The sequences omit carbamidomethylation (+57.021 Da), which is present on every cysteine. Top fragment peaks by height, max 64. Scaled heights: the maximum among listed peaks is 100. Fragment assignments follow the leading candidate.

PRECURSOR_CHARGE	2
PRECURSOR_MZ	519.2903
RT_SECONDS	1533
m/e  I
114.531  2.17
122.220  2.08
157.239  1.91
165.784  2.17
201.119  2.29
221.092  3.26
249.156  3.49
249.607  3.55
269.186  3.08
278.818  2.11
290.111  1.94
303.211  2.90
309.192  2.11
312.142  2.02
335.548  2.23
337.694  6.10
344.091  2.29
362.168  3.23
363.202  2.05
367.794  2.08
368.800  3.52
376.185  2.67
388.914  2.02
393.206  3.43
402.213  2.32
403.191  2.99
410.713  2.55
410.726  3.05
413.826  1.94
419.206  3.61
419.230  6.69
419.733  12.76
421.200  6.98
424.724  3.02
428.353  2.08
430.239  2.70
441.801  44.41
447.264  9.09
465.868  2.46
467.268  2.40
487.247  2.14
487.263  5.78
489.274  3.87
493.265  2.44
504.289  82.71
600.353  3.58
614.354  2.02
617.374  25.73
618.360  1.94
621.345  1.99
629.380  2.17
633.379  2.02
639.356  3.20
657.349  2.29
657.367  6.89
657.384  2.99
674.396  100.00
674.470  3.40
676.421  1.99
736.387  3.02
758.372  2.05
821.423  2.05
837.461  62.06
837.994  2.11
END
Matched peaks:
* 303.211 = y2 +KR
* 447.264 = y4 +GS
* 504.289 = y5 +G
* 617.374 = y6 +L
* 309.192 = y6++
* 674.396 = y7 +G
* 837.461 = y8 +Y
* 419.230 = y8++
* 421.200 = b4
* 430.239 = y4-NH3
* 487.263 = y5-NH3
* 600.353 = y6-NH3
* 657.367 = y7-NH3
* 410.713 = y8-NH3++
* 467.268 = y9-NH3++
* 403.191 = b4-H2O
* 221.092 = int. YG
First choice: SLYGLGGSKR
Assignment confidence: high, 99%
Close rivals: none found
Mods: none
Matched intensity: 65%
Cleavages seen: 6 of 9
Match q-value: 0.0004

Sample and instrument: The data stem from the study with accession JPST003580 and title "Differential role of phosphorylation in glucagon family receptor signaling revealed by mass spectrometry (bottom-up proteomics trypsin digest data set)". Source species: Homo sapiens. Sample details: strain: FreeStyle 293-F; material: cells; treatment: vehicle (DMSO); time: 10 min. Cleaved with trypsin.